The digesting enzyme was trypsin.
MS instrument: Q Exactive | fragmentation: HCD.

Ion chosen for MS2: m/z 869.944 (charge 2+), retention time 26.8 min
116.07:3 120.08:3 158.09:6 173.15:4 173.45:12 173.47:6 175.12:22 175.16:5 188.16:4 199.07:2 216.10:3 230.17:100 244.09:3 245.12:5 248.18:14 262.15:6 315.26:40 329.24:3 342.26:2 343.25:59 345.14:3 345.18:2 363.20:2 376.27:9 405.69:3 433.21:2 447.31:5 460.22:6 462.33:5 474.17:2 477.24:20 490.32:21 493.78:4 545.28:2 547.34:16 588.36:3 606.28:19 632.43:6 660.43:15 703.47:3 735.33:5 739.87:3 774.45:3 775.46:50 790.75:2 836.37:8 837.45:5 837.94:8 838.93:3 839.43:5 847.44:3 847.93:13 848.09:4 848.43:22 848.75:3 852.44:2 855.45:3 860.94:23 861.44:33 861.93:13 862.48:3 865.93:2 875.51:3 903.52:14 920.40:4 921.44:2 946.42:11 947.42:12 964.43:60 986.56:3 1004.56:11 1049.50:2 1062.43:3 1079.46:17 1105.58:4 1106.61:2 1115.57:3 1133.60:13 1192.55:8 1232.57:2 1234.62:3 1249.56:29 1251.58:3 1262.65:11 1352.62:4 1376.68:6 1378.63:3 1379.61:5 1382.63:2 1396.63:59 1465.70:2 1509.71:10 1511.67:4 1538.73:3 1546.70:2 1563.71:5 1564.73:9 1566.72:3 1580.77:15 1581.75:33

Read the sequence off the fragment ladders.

The precursor sits at m/z 869.944 with charge 2+, so the neutral mass is 1737.873 Da.

In the y series, reading runs from the C-terminus and begins at water plus a proton (19.018):
y1 175.12: +156.10 = R
y2 262.15: +87.03 = S
y3 363.20: +101.05 = T
y4 477.24: +114.04 = N
y5 606.28: +129.04 = E
y6 735.33: +129.05 = E
y7 836.37: +101.04 = T
y8 964.43: +128.06 = Q
y9 1079.46: +115.03 = D
y10 1192.55: +113.09 = L/I
y11 1249.56: +57.01 = G
y12 1396.63: +147.07 = F
MH+ minus the last y ion: 342.25 = L/I with the terminal +229.16

Series: b; read from: N-terminus; start: a proton (1.007):
b1 343.25: +342.24 = L/I with the terminal +229.16
b2 490.32: +147.07 = F
b3 547.34: +57.02 = G
b4 660.43: +113.09 = L/I
b5 775.46: +115.03 = D
b7 1004.56: +229.10 = a gap that fits Q + T (order open)
b8 1133.60: +129.04 = E
b9 1262.65: +129.05 = E
b10 1376.68: +114.03 = N
From the last b ion to the whole peptide (MH+, less water): 344.19 = a stretch that the mass alone does not identify

The matched peptide is [TMT6plex]-IFGLDQTEENTSR, calculated mass 1737.874 Da. Telling L from I takes more than these masses.

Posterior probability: 99%
Ion assignments: imm. F at 120.08 | y1-17 at 158.09 | y1 at 175.12 | internal-NT at 216.10 | whole tag at 230.17 | internal-DQ at 244.09 | y2-17 at 245.12 | y2 at 262.15 | a1 at 315.26 | b1 at 343.25 | internal-DQT at 345.14 | y3-18 at 345.18 | y3 at 363.20 | y4-17 at 460.22 | a2 at 462.33 | y4 at 477.24 | b2 at 490.32 | b3 at 547.34 | y5 at 606.28 | a4 at 632.43 | b4 at 660.43 | y6 at 735.33 | b5 at 775.46 | y7 at 836.37 | prec-18(2+) at 860.94 | prec-18(2+) iso1 at 861.44 | y8-18 at 946.42 | y8-18 iso1 at 947.42 | y8 at 964.43 | b7-18 at 986.56 | b7 at 1004.56 | y9-17 at 1062.43 | y9 at 1079.46 | b8 at 1133.60 | y10 at 1192.55 | y11 at 1249.56 | b9 at 1262.65 | b10 at 1376.68 | y12-18 at 1378.63 | y12-17 at 1379.61 | y12 at 1396.63